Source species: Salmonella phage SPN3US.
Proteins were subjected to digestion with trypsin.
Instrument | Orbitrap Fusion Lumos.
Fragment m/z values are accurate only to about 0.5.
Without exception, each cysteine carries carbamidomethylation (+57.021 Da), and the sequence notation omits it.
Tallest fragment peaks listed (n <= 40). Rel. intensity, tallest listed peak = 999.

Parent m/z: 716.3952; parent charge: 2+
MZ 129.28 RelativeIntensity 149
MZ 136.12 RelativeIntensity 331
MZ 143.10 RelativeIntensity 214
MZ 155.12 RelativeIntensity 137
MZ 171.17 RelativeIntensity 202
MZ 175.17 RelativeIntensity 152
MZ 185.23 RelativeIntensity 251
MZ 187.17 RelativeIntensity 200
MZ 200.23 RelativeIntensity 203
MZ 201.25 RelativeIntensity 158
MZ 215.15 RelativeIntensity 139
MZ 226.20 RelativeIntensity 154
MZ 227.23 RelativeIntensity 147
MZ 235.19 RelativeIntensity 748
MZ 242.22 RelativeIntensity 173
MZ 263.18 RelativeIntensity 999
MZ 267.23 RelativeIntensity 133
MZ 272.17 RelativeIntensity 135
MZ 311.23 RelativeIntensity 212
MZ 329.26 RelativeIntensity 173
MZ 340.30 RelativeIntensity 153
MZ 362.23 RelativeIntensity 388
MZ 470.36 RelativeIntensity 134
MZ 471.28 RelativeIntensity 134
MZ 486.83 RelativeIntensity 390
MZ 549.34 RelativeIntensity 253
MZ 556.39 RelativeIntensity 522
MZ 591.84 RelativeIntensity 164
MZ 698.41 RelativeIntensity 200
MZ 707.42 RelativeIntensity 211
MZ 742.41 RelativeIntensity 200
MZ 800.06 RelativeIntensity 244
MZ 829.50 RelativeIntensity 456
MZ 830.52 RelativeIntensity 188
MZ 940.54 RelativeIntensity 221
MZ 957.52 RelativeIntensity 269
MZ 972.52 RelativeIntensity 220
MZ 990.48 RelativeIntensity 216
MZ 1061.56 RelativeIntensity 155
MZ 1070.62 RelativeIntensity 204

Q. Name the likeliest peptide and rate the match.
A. YVVIQSGEPQLAK [very high, 99%]

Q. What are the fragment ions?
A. 200.23 y2-H2O; 235.19 a2; 263.18 b2; 362.23 b3; 556.39 y5; 707.42 precursor-H2O++; 742.41 y7; 829.50 y8; 830.52 y8 isotope; 940.54 y9-NH3; 957.52 y9; 1070.62 y10

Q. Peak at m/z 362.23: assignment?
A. m/z 362.23, ion b3, the first 3 residues (YVV), charge 1+.

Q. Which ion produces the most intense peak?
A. The peak at m/z 263.18 belongs to b2, i.e. the first 2 residues (YV), charge 1+.

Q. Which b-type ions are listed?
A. b2 and b3.